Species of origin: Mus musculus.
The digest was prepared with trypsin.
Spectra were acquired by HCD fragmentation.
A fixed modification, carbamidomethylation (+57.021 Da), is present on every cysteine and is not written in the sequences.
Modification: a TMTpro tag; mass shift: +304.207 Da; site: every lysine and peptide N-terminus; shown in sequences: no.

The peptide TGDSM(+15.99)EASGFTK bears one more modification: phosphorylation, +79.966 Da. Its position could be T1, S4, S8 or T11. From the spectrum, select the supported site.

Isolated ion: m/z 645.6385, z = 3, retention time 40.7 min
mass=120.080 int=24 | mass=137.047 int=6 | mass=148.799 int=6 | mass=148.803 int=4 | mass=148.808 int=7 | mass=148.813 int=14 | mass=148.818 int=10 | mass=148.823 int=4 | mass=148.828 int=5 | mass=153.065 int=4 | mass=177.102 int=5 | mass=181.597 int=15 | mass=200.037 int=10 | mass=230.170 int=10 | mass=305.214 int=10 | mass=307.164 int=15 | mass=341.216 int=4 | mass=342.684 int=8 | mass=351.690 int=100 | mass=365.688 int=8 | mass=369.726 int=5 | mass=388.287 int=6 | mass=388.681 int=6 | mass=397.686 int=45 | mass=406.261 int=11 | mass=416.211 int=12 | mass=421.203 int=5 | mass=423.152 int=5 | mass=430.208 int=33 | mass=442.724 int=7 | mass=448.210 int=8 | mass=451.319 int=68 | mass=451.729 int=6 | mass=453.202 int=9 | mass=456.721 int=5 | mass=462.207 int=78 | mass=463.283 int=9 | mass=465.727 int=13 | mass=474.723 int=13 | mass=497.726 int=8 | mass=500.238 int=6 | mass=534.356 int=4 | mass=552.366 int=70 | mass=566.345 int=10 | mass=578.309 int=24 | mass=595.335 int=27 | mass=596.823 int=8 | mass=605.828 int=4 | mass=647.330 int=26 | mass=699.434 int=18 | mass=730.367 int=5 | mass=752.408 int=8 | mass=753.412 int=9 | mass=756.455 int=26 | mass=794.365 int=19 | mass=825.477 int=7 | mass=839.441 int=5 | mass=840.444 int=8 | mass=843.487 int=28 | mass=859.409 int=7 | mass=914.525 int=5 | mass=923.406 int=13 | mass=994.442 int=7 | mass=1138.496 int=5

S4 accounts for b1 at 406.261, b2 at 463.283 and b3 at 578.309, which T1 cannot do. Evidence: y5 at 843.487 and y6 at 914.525. Fits S4. Does not fit S8. Placement on S4 fits y2 at 552.366, y4 at 756.455 and y5 at 843.487; placement on T11 does not. Position of the modification: S4. Written out: TGDS(+79.97)M(+15.99)EASGFTK.

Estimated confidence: 0.99
Fragment annotation:
120.08  imm. F
305.21  tag ion
341.22  y3-H2O++
369.73  y4-H2O++
406.26  b1
451.32  y1
453.20  y9+++
463.28  b2
534.36  y2-H2O
552.37  y2
578.31  b3
647.33  b4-H3PO4
699.43  y3
756.46  y4
794.37  b5-H3PO4
825.48  y5-H2O
843.49  y5
914.53  y6
923.41  b6-H3PO4
994.44  b7-H3PO4
1138.50  b9-H3PO4